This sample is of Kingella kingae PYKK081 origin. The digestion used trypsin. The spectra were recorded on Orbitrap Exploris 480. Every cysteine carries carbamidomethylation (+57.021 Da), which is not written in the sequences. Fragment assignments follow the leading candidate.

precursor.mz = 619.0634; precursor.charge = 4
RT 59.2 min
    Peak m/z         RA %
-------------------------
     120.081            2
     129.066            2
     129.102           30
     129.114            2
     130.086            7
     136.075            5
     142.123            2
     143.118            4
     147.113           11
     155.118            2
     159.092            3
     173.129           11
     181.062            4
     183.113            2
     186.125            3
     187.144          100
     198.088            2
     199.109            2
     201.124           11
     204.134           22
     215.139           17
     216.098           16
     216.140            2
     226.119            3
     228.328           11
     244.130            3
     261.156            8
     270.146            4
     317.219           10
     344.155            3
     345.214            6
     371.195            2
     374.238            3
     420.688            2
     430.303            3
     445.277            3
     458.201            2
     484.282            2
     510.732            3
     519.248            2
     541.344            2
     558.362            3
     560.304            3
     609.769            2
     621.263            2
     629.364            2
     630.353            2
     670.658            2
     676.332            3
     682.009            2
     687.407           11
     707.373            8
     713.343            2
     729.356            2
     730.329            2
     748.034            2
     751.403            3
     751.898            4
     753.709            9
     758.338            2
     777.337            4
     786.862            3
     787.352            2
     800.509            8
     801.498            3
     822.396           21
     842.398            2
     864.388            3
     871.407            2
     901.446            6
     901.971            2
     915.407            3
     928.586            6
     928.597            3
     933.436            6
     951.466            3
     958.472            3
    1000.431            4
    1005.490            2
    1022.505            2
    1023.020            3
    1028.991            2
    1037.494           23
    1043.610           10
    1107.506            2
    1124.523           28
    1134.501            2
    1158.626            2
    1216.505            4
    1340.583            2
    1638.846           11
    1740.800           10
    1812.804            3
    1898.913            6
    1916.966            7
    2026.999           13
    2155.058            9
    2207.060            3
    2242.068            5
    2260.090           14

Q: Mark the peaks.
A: 147.113 y1 +K; 204.134 y2 +G; 317.219 y3 +I; 430.303 y4 +I; 558.362 y5 +Q; 687.407 y6 +E; 928.586 y8 +KI; 1043.610 y9 +D; 1158.626 y10 +D; 630.353 y11++ +T; 751.403 y14++ +GNA; 1638.846 y15 +H; 958.472 y17++ +NY; 1022.505 y18++ +Q; 682.009 y18+++; 753.709 y20+++ +SQ; 215.139 b2 +TL; 129.102 y1-H2O; 130.086 y1-NH3; 186.125 y2-H2O; 1898.913 y17-NH3; 2026.999 y18-NH3; 2155.058 y19-NH3; 2242.068 y20-NH3; 187.144 a2; 173.129 internal LS-CO; 183.113 internal LS-H2O; 198.088 internal SQ-H2O; 201.124 internal LS; 216.098 internal SQ; 244.130 internal DK; 344.155 internal SQQ; 371.195 internal IEQ; 458.201 internal SQQN; 136.075 imm(Y); 751.898 y14++ iso1

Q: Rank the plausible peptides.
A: TLSQQNYHGNATDDKIEQIIGK 99%

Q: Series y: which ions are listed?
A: y1, y2, y3, y4, y5, y6, y8, y9, y10, y11, y14, y15, y17, y18 and y20.

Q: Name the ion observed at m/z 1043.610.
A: That's y9 at m/z 1043.610, in other words the last 9 residues (DKIEQIIGK), charge 1+.

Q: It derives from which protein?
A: Cytolysin RtxA (rtxA, A1YKW7), residues 850 to 871.